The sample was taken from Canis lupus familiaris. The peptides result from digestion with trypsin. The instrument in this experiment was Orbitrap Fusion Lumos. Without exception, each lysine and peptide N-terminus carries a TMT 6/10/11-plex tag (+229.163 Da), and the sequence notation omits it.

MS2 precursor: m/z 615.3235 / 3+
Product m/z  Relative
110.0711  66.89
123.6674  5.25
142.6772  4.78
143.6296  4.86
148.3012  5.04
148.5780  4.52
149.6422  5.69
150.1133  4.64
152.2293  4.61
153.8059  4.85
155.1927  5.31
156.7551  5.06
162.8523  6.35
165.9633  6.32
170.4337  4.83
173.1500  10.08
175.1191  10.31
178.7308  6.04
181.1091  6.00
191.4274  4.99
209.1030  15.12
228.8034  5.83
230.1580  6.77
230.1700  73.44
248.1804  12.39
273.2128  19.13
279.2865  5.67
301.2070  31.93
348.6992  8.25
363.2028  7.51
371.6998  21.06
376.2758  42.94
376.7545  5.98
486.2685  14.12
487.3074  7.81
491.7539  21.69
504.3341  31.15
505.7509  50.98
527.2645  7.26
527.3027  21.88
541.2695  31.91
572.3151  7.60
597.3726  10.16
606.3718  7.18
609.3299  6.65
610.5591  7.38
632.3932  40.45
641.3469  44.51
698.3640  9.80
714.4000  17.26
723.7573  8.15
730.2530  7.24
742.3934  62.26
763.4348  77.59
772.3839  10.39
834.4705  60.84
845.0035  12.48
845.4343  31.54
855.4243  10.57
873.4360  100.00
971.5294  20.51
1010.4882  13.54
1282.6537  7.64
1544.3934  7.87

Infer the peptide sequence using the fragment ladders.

Precursor neutral mass is 1842.949 Da (m/z 615.3235, charge state 3+).

y ladder, starting at 19.018 for water plus a proton, read from the C-terminus:
y1 376.2758: +357.2580 = K(+229.16)
y2 504.3341: +128.0583 = Q
y3 632.3932: +128.0591 = Q
y4 763.4348: +131.0416 = M
y5 834.4705: +71.0357 = A
y6 971.5294: +137.0589 = H
Step from the final y ion to the whole peptide (MH+): 872.43 = an open gap

b ladder (N-terminus first), start = proton (1.007):
b1 301.2070: +300.1997 = A with the terminal +229.16
b3 527.3027: +226.0957 = a gap consistent with E + P
b4 641.3469: +114.0442 = N
b5 742.3934: +101.0465 = T
b6 873.4360: +131.0426 = M
b7 1010.4882: +137.0522 = H

Reading, N- to C-terminus: A{226.0957}NTMHAMQQK (unresolved stretches are given as masses).

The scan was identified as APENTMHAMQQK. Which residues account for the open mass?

PE weighs 226.095, for the gap of 226.0957.
Its calculated mass is 1842.949 Da, and the precursor gives 1842.949.

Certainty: 99%
Ions assigned: 376.2758 (y1 +K), 504.3341 (y2 +Q), 632.3932 (y3 +Q), 763.4348 (y4 +M), 834.4705 (y5 +A), 971.5294 (y6 +H), 486.2685 (y6²⁺), 772.3839 (y11²⁺), 301.2070 (b1 +A), 527.3027 (b3 +PE), 641.3469 (b4 +N), 742.3934 (b5 +T), 873.4360 (b6 +M), 1010.4882 (b7 +H), 505.7509 (b7²⁺), 541.2695 (b8²⁺ +A), 487.3074 (y2-NH3), 855.4243 (b6-H2O), 273.2128 (a1), 714.4000 (a5), 845.4343 (a6), 181.1091 (internal HA-CO), 209.1030 (internal HA), 110.0711 (imm H), 230.1700 (tag ion)